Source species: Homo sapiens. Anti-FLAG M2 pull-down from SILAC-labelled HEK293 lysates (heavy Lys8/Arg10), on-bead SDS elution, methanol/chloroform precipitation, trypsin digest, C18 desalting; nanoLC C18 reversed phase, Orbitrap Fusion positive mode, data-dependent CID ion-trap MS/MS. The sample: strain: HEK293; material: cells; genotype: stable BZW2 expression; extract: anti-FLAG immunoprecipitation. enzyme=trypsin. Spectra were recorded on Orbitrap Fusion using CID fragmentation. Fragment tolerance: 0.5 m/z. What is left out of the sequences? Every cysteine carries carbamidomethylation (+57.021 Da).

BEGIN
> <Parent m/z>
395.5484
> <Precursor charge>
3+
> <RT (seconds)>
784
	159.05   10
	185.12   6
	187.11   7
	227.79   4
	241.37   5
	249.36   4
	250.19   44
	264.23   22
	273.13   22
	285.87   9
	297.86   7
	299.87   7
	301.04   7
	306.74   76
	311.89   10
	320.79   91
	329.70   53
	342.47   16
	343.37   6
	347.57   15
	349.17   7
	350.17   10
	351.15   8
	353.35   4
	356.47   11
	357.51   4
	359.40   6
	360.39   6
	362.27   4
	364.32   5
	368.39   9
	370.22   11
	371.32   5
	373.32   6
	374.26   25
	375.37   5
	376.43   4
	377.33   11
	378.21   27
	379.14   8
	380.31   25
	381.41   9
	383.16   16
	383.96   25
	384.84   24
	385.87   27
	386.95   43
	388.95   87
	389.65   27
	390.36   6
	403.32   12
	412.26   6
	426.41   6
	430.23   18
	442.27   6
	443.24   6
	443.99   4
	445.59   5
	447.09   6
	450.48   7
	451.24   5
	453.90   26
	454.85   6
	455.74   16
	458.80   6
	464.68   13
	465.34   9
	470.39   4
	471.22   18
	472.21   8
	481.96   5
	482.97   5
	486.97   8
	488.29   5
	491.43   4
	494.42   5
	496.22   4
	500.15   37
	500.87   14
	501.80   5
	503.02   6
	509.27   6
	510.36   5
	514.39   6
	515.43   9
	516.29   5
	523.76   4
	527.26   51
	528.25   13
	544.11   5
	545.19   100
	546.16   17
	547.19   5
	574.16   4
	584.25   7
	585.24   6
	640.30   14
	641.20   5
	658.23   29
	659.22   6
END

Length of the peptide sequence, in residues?
10 amino acid residues.

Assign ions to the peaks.
y3 = 430.23, y4 = 545.19, y4 2+ = 273.13, y5 = 658.23, y5 2+ = 329.70, y6 2+ = 403.32, b5 = 527.26, b5 2+ = 264.23, b6 2+ = 320.79, b7 2+ = 378.21, b6 or y5-H2O = 640.30, precursor-H2O 3+ = 389.65, b5 iso1 = 528.25, y4 iso1 = 546.16, y5 iso1 = 659.22

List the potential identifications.
GK[Label:13C(6)15N(2)]SVFLDQM[Oxidation]K[Label:13C(6)15N(2)]
Match confidence: 99%

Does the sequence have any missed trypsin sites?
No.

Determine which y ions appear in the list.
y3, y4, y5 and y6.

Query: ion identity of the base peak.
At m/z 545.19: y4, corresponding to the last 4 residues (DQMK), charge 1+.

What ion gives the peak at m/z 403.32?
m/z 403.32 = y6 2+; the last 6 residues (FLDQMK), charge 2+.